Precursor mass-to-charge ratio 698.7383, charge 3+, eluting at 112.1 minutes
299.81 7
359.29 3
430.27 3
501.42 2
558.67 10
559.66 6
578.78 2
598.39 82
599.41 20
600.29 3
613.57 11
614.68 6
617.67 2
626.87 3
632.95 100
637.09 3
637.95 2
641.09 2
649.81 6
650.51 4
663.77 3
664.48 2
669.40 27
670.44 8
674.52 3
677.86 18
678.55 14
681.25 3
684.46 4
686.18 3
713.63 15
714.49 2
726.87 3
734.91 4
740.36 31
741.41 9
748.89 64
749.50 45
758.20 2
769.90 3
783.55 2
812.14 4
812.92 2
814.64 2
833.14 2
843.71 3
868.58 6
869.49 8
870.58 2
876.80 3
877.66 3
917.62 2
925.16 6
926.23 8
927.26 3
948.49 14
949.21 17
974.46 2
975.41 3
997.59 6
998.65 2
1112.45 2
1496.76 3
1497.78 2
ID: VVPLFEKLADLEAAPAALAR
Reliability: near certain
Mods: none
Cleavages seen: 11 of 19
Peaks accounted for:
299.81 7 y6++
359.29 3 y3
430.27 3 y4
501.42 2 y5
558.67 10 n/a
559.66 6 n/a
578.78 2 n/a
598.39 82 y6
599.41 20 y6 iso1
600.29 3 n/a
613.57 11 b11++
614.68 6 n/a
617.67 2 n/a
626.87 3 n/a
632.95 100 y18+++
637.09 3 n/a
637.95 2 n/a
641.09 2 n/a
649.81 6 n/a
650.51 4 n/a
663.77 3 n/a
664.48 2 n/a
669.40 27 y7
670.44 8 y7 iso1
674.52 3 n/a
677.86 18 b12++
678.55 14 n/a
681.25 3 n/a
684.46 4 n/a
686.18 3 n/a
713.63 15 b13++
714.49 2 n/a
726.87 3 n/a
734.91 4 n/a
740.36 31 y8
741.41 9 y8 iso1
748.89 64 b14++
749.50 45 n/a
758.20 2 n/a
769.90 3 y15++
783.55 2 n/a
812.14 4 n/a
812.92 2 n/a
814.64 2 n/a
833.14 2 b16++
843.71 3 n/a
868.58 6 b17++
869.49 8 y9
870.58 2 y9 iso1
876.80 3 n/a
877.66 3 n/a
917.62 2 n/a
925.16 6 b18++
926.23 8 n/a
927.26 3 n/a
948.49 14 y18++
949.21 17 n/a
974.46 2 n/a
975.41 3 n/a
997.59 6 b9
998.65 2 b9 iso1
1112.45 2 n/a
1496.76 3 b14
1497.78 2 b14 iso1

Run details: Species: Lathyrus oleraceus. Sample details: strain: k-3358 (low responsive); material: root; treatment: non-inoculated control; time: 4 weeks growth; medium: non-sterile soil. Enzymatic digestion was performed using trypsin. Run on LTQ Orbitrap, fragmented with CID. MS2 resolution: low (0.5 m/z tolerance).